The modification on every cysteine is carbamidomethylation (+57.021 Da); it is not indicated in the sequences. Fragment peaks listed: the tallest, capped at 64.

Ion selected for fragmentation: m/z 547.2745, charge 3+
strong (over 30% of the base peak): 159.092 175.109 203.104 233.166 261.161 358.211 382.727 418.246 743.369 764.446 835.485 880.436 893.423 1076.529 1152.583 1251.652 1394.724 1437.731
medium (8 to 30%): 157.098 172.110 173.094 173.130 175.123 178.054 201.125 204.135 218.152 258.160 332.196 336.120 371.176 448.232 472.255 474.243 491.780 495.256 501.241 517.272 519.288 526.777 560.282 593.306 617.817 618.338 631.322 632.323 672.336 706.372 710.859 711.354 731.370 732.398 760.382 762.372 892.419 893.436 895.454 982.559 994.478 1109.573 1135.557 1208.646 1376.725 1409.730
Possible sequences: no reliable match
Measured neutral mass: 1638.802 Da

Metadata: The sample was prepared from Homo sapiens. Digestion of the proteins employed trypsin. Instrument used: Orbitrap Exploris 480. Fragment m/z values are singly charged equivalents where a charge could be assigned, and as recorded otherwise.